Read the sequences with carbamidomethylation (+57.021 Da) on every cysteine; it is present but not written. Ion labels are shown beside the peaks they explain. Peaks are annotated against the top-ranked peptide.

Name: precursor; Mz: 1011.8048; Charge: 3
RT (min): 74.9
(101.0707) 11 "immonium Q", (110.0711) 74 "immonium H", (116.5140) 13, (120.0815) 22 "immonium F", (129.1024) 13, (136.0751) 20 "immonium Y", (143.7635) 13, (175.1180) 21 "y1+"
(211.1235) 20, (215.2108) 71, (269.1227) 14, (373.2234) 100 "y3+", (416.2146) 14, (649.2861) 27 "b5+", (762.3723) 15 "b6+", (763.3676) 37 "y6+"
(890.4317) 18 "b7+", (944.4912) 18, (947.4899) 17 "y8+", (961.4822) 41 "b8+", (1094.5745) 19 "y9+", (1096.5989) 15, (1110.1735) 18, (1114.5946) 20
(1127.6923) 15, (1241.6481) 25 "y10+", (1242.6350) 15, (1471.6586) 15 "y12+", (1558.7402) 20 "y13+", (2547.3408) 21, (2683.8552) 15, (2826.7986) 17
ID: TRFEDIQAHYDVSDDFFALFQDPTR (99%)
Theoretical neutral mass: 3032.3941 Da | Precursor error: -0.5 ppm | Taxon: Mycobacterium tuberculosis | Precursor neutral mass: 3032.393 Da

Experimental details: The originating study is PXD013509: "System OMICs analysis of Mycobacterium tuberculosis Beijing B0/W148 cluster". Sample origin: Mycobacterium tuberculosis. Proteogenomic and multi-omics characterisation of Mycobacterium tuberculosis strain RUS_B0, a representative of the Beijing B0/W148 cluster, compared with reference strain H37Rv. Label-free proteomics of cultured cells was combined with genome and RNA-seq data to find expression differences, correct gene start sites and identify new genes; the H37Rv proteome came from a separate dataset. The digestion used trypsin. Instrument = Q Exactive.